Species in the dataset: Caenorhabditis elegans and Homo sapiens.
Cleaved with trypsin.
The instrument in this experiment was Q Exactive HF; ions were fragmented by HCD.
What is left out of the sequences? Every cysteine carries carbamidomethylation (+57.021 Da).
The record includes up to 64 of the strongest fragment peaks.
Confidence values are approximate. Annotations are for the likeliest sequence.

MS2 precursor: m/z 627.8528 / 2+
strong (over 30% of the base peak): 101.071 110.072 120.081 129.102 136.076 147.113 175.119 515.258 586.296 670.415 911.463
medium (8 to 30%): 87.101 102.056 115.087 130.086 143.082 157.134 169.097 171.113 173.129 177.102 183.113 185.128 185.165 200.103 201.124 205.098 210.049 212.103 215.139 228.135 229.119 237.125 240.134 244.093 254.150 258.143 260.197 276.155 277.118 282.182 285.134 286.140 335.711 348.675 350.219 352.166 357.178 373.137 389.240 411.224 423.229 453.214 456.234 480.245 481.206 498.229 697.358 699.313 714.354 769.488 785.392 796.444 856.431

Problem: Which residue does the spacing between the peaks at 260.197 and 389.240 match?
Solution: The match is glutamate (E): gap 129.043, residue mass 129.043.

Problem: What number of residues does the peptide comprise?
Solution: It contains 11 residues.

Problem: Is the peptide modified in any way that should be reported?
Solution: None to report.

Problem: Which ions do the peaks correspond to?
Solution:
101.071 Imm-Q
102.056 Imm-E
129.102 y1-H2O
130.086 y1-NH3
147.113 y1
201.124 a2
229.119 b2
260.197 y2
335.711 y6++
357.178 b3
389.240 y3
670.415 y6
769.488 y7

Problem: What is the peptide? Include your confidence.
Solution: LDQEVPALELK - 0.99

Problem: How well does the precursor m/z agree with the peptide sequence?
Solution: theoretical_mz=627.8506; error=+3.4 ppm.

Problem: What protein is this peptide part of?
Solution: Inheritance of peroxisomes protein 1 (spg-20, O44735, Caenorhabditis elegans), residues 463 to 473.